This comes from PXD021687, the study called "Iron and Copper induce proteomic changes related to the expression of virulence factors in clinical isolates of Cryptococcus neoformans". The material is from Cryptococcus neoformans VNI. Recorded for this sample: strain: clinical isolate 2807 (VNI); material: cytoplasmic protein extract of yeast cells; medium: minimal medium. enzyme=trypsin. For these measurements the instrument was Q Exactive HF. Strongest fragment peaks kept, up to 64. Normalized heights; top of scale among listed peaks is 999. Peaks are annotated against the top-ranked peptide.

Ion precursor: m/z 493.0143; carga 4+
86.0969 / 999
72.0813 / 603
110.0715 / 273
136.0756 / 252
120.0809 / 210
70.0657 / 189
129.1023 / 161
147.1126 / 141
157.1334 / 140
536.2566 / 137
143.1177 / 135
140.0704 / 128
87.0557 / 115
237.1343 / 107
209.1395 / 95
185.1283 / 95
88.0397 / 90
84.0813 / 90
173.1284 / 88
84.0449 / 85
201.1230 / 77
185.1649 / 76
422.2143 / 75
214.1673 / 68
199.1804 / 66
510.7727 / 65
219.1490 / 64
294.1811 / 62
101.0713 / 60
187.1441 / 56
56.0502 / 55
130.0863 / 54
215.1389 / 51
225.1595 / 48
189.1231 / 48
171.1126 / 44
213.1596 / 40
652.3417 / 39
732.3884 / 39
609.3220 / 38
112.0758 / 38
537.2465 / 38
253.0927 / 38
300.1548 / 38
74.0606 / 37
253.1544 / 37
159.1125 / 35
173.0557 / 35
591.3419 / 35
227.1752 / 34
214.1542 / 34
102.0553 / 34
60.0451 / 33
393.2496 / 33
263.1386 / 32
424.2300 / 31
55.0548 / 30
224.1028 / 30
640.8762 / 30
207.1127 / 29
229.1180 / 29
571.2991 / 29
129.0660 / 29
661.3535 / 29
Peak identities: y1 +K = 147.1126, y1(2+) = 74.0606, y2 +F = 294.1811, y3 +V = 393.2496, b2 +HV = 237.1343, b4 +GQ = 422.2143, b5 +N = 536.2566, y1-18 = 129.1023, y1-17 = 130.0863, y11-17(2+) = 652.3417, a2 = 209.1395, internal LS-28 = 173.1284, internal IL-28 = 199.1804, internal LS = 201.1230, internal IL = 227.1752, internal DH = 253.0927, Imm-S = 60.0451, Imm-P = 70.0657, Imm-V = 72.0813, Imm-Q-17 = 84.0449, Imm-K-17 = 84.0813, Imm-L/I = 86.0969, Imm-N = 87.0557, Imm-D = 88.0397, Imm-Q = 101.0713, Imm-H = 110.0715, Imm-F = 120.0809
Best hit: HVGQNLQDHPILSHVFK (confidence 0.90)
Error: -2.5 ppm; Bond coverage: 6 of 16; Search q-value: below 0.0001; Organism: Cryptococcus neoformans; Observed mass: 1968.028 Da; Stretches of unproven order: H1-V2, G3-Q4, L6-H14